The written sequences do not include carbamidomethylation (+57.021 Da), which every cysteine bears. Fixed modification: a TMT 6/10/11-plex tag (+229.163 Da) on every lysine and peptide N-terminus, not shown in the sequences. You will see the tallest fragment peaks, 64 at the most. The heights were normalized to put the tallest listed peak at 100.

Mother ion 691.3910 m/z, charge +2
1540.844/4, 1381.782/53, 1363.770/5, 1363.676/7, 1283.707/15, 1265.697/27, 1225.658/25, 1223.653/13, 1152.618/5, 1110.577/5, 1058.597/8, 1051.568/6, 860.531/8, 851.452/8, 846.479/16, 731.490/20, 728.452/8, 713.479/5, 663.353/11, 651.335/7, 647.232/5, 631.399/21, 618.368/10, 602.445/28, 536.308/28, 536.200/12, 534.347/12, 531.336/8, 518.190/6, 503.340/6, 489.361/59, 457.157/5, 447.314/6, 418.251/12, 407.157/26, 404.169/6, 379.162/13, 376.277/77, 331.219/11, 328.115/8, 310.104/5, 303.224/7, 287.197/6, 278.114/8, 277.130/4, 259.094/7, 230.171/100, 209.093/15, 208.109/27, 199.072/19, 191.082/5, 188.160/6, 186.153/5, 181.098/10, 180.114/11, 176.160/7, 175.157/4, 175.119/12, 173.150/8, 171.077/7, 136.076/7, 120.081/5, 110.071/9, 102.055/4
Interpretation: TSLSLDCK [confident]
Modified residues: only the fixed ones
Theoretical neutral mass: 1380.7688 Da
Precursor error: -1.0 ppm
Share of listed intensity explained: 38%
Bonds covered: 7 of 7
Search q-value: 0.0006
Protein's organism: Homo sapiens
Order not fixed by the main ion series: none
Annotated peaks: cleaved tag (230.17), a1 (303.22), b1 (331.22), y1 (376.28), b2 (418.25), a3 (503.34), b3 (531.34), y2 (536.31), b4 (618.37), y3 (651.34), b6 (846.48), y5 (851.45), y7 (1051.57), precursor (1381.78)

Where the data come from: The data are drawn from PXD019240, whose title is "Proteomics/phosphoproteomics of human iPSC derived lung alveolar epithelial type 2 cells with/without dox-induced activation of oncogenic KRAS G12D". The sample under study is from Homo sapiens. Experimental condition: strain: iPSC line with NKX2-1 GFP and SFTPC tdTomato reporters; material: iPSC-derived alveolar epithelial type 2 cells; genotype: doxycycline-inducible KRAS G12D in AAVS1; extract: whole proteome; tmt mix: doxycycline vs vehicle. The digesting enzyme was trypsin. Which instrument? Q Exactive HF-X. Fragment m/z values are singly charged equivalents where a charge could be assigned, and as recorded otherwise.